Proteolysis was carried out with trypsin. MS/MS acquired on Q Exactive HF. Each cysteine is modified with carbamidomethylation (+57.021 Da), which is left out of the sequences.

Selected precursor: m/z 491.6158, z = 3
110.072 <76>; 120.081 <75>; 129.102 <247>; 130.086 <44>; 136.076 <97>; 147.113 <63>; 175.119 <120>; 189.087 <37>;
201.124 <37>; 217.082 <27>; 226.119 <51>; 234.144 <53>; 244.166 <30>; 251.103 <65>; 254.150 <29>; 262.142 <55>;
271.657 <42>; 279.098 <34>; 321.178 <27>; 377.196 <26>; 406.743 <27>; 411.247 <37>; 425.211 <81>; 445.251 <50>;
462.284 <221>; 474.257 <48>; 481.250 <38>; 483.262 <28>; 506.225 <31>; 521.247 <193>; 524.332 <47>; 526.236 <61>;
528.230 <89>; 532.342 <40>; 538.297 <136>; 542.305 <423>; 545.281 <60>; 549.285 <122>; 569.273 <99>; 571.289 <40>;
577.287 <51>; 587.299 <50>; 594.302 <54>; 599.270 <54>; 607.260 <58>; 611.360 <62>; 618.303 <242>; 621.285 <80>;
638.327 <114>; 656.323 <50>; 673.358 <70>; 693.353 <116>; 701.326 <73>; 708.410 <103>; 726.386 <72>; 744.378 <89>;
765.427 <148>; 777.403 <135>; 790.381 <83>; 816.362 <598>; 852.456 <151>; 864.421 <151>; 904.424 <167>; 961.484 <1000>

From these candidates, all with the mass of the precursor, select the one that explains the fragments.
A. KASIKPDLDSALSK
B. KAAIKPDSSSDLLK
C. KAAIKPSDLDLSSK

C, which is KAAIKPSDLDLSSK. Matched fragment ions of the b and y series: 2 for A, 4 for B and 8 for C.

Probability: 99%
Peak annotations:
129.102	y1-H2O
130.086	y1-NH3
147.113	y1
234.144	y2
254.150	b3-NH3
321.178	y3
481.250	y9++
528.230	int PSDLD
549.285	y5
777.403	y7
864.421	y8
961.484	y9